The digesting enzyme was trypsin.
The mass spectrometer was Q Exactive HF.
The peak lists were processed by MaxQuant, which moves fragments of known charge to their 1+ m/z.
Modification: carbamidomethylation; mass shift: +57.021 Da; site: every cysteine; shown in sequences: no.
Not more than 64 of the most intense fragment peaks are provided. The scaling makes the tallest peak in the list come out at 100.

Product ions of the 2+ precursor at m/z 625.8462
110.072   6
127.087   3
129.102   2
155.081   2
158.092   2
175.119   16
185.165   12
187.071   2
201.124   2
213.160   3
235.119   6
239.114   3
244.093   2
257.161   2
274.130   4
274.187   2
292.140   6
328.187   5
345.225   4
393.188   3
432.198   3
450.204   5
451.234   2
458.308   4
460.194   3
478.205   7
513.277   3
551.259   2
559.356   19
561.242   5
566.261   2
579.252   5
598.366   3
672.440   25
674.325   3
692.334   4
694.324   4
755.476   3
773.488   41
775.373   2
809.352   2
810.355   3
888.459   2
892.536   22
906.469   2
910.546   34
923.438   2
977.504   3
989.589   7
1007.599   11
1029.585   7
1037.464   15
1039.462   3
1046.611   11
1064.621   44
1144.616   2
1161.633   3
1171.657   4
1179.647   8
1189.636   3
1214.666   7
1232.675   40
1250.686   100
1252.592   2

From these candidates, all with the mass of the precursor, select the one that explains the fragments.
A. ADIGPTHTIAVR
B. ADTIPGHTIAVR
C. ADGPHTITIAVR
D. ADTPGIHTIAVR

Best fit: C
Count the b and y ions that match: 11 for A, 11 for B, 18 for C and 11 for D.

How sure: 99%
Peaks accounted for:
- 110.07: imm. H
- 127.09: internal GP-CO
- 155.08: internal GP
- 158.09: y1-NH3
- 175.12: y1
- 187.07: b2
- 235.12: internal PH
- 239.11: internal HT
- 244.09: b3
- 257.16: y2-NH3
- 274.19: y2
- 292.14: internal GPH
- 345.23: y3
- 393.19: internal GPHT
- 450.20: a5
- 458.31: y4
- 460.19: b5-H2O
- 478.21: b5
- 551.26: a6
- 559.36: y5
- 561.24: b6-H2O
- 579.25: b6
- 672.44: y6
- 674.33: b7-H2O
- 692.33: b7
- 755.48: y7-H2O
- 773.49: y7
- 775.37: b8-H2O
- 888.46: b9-H2O
- 892.54: y8-H2O
- 906.47: b9
- 910.55: y8
- 977.50: b10
- 989.59: y9-H2O
- 1007.60: y9
- 1046.61: y10-H2O
- 1064.62: y10
- 1161.63: y11-H2O
- 1179.65: y11
- 1250.69: precursor